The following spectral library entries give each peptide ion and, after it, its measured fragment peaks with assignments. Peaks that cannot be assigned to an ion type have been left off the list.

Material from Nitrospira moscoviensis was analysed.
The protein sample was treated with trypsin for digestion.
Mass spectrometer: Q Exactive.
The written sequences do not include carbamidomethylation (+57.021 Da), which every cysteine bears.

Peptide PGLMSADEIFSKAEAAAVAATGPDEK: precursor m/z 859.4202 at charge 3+
216.133   14 = internal-SK
240.169   13 = a3
245.076   10 = internal-DE
258.143   20 = y2-H2O
268.164   100 = b3
270.107   16 = internal-GPD
276.154   25 = y2
371.155   16 = internal-TGPD
371.210   16 = a4
399.205   19 = b4
488.234   36 = y4
545.254   66 = y5
646.302   47 = y6
672.300   18 = b7
717.338   42 = y7
788.375   65 = y8
801.334   16 = b8
887.443   35 = y9
914.418   23 = b9
958.479   38 = y10
1029.514   27 = y11
1061.495   12 = b10
1062.494   14 = b10 isotope
1089.524   11 = y22++
1212.571   16 = y13-NH3
1229.585   15 = y13
1300.635   26 = y14
How sure: almost certain